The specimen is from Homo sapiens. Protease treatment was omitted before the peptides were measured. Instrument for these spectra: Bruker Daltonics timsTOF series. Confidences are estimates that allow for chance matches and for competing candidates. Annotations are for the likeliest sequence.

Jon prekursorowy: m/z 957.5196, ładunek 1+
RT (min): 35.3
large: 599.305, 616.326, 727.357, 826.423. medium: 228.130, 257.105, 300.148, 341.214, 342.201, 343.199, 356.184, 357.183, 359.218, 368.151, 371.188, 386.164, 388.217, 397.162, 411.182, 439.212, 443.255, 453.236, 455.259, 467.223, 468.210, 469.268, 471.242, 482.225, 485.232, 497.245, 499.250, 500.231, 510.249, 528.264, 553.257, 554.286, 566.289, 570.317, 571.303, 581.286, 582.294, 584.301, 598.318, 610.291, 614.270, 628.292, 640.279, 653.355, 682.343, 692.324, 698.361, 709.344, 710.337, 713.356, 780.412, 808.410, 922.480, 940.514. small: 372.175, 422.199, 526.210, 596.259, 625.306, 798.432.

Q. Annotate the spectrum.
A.
228.13: QV internal
300.15: LEG internal
341.21: y3-H2O
342.20: b3
371.19: LEGA internal
372.18: ELE internal
386.16: EGAQ internal
453.24: b4-H2O
471.24: b4
510.25: b5-H2O
528.26: b5
571.30: a6
581.29: b6-H2O
598.32: y6-H2O
599.31: b6
616.33: y6
709.34: b7-H2O
710.34: b7-NH3
727.36: b7
798.43: a8
808.41: b8-H2O
826.42: b8

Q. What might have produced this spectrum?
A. VELEGAQVL, almost certain, 99%